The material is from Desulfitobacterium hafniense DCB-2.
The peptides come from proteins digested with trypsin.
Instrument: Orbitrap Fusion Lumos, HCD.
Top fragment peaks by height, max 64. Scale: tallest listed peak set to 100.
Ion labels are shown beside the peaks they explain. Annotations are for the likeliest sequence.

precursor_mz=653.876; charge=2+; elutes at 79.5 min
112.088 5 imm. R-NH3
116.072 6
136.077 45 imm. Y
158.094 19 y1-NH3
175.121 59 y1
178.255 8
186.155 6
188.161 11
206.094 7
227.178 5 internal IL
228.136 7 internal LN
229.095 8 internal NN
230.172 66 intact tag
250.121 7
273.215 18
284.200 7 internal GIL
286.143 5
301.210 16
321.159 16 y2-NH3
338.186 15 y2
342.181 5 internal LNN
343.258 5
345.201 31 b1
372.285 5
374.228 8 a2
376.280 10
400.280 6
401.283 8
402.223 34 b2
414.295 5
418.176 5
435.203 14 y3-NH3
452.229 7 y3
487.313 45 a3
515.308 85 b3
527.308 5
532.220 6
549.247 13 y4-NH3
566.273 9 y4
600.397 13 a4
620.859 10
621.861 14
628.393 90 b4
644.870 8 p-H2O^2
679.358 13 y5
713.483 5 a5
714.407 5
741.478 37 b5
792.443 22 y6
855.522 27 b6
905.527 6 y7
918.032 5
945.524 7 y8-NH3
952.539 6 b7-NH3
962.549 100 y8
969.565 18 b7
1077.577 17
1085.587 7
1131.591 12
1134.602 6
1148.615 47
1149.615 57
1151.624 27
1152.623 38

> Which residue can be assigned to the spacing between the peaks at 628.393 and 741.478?
The observed gap, 113.085, agrees with the residue mass of leucine or isoleucine (L/I), 113.084.

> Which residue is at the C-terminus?
Arginine, R.

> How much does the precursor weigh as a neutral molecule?
Using (m/z − 1.00728) × 2, the mass is 1305.737 Da.

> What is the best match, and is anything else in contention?
(tmt)-DGILLNNYR
Chance of being right: 0.99

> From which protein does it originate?
Beta-lactamase domain protein (Dhaf_1013, B8FYI6), residues 96 to 104.

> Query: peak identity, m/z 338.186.
m/z 338.186: y2, the last 2 residues (YR), charge 1+.

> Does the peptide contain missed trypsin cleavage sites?
The peptide contains none.

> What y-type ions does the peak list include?
y1, y2, y3, y4, y5, y6, y7 and y8.